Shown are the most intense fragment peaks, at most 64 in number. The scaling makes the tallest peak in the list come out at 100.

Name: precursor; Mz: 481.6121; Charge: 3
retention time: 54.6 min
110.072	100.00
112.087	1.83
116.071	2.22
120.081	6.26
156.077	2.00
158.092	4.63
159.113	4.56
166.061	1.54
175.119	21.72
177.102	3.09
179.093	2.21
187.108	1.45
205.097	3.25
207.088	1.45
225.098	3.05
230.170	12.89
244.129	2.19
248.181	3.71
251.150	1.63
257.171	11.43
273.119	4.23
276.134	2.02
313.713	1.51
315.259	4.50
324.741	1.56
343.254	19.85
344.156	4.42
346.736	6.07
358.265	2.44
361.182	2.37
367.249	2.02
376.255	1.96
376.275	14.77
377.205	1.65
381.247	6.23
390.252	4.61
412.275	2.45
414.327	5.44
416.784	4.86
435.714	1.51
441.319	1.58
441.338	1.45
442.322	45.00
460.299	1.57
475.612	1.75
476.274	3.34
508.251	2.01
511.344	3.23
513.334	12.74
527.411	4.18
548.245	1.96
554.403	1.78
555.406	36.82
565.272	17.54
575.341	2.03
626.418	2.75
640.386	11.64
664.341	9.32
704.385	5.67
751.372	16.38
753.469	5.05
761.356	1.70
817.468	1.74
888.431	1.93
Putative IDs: {"(+229.16)-LVIHSVGFADR": 0.99}
PTMs: a TMT 6/10/11-plex tag on the N-terminus | Share of listed intensity explained: 76% | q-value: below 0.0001 | Source protein: Obscurin (OBSCN, A0A9L0SKN7) | Location: 2227-2237 | Organism: Equus caballus
Peak annotations: 110.072: Imm-H; 112.087: Imm-R-17; 120.081: Imm-F; 158.092: y1-17; 159.113: internal-SV-28; 175.119: y1; 177.102: internal-GF-28; 187.108: internal-SV; 205.097: internal-GF; 207.088: internal-HS-18; 225.098: internal-HS; 230.170: tag ion; 244.129: internal-SVG; 251.150: internal-IH; 273.119: y2-17; 276.134: internal-GFA; 315.259: a1; 343.254: b1; 344.156: y3-17; 346.736: b4(2+); 361.182: y3; 381.247: b5-18(2+); 390.252: b5(2+); 414.327: a2; 435.714: y8-18(2+); 442.322: b2; 475.612: p-18(3+); 508.251: y4; 527.411: a3; 548.245: y5-17; 555.406: b3; 565.272: y5; 664.341: y6; 751.372: y7; 888.431: y8

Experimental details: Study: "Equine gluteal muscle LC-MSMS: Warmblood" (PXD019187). Sample species: Equus caballus. The peptides come from proteins digested with trypsin. Spectrometer: Q Exactive HF.